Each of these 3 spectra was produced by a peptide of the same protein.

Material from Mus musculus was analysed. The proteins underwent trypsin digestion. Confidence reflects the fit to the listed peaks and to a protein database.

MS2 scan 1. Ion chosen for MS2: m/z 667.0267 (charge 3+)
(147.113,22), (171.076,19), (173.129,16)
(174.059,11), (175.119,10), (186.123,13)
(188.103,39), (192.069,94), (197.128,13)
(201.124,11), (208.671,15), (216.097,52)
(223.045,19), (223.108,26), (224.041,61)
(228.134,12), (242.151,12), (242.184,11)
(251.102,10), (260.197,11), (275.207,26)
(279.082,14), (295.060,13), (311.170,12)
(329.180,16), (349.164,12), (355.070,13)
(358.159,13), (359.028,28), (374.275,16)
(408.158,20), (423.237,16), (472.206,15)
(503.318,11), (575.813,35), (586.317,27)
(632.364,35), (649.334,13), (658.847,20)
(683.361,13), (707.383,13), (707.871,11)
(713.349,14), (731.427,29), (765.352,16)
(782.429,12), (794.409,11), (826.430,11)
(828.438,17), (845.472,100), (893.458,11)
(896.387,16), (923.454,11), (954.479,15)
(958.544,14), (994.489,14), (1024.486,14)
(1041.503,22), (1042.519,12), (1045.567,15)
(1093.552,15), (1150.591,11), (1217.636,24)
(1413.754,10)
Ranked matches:
  NTLKEPVGDSINVEEVKK: 0.99
Marked peaks:
  147.11 y1
  173.13 internal SI-CO
  188.10 a2
  197.13 internal PV
  201.12 internal SI
  216.10 b2
  228.13 internal IN
  242.18 internal LK
  275.21 y2
  311.17 b3-H2O
  329.18 b3
  358.16 internal VEE
  374.28 y3
  423.24 y7²⁺
  472.21 internal NVEE
  503.32 y4
  586.32 b5
  632.36 y5
  658.85 y12²⁺
  683.36 b6
  707.38 y13²⁺
  731.43 y6
  782.43 b7
  828.44 y7-NH3
  845.47 y7
  954.48 b9
  958.54 y8
  1024.49 b10-NH3
  1041.50 b10
  1217.64 y11
  1413.75 y13

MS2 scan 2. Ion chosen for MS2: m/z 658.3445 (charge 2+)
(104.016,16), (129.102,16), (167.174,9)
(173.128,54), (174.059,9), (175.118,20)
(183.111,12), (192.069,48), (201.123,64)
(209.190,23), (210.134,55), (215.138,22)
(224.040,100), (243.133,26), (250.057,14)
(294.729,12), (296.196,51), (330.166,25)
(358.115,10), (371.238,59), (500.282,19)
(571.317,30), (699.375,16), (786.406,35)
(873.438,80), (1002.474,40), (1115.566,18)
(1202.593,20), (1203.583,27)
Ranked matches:
  ISLESSQAEPVR: 0.99
Marked peaks:
  173.13 a2
  175.12 y1
  183.11 b2-H2O
  201.12 b2
  215.14 internal LE-CO
  243.13 internal LE
  296.20 b3-H2O
  330.17 internal SLE
  371.24 y3
  500.28 y4
  571.32 y5
  699.38 y6
  786.41 y7
  873.44 y8
  1002.47 y9
  1115.57 y10
  1202.59 y11

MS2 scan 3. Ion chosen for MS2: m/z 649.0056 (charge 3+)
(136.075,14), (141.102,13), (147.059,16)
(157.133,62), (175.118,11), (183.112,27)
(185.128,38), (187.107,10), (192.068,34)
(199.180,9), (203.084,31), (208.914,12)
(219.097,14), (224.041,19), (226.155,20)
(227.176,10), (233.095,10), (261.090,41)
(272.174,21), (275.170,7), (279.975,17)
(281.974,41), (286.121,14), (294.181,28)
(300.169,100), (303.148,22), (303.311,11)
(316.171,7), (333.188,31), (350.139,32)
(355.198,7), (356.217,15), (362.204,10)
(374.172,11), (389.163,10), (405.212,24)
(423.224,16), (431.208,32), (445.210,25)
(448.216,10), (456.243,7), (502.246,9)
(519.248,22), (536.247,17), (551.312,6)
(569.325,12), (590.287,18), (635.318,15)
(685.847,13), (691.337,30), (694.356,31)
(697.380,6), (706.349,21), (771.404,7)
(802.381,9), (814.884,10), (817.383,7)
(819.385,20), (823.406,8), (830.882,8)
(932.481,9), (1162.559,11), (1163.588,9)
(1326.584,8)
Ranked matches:
  AIMEIPKETLQTAADGTR: 0.99
Marked peaks:
  157.13 a2
  175.12 y1
  185.13 b2
  316.17 b3
  333.19 y3
  355.20 internal PKE
  374.17 internal IME
  445.21 b4
  448.22 y4
  456.24 internal PKET
  519.25 y5
  569.33 internal PKETL
  590.29 y6
  685.85 y13-NH3²⁺
  691.34 y7
  694.36 y13²⁺
  802.38 y8-NH3
  819.39 y8
  932.48 y9
  1162.56 y11

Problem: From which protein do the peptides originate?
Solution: Proliferation marker protein Ki-67 (Mki67, E9PVX6).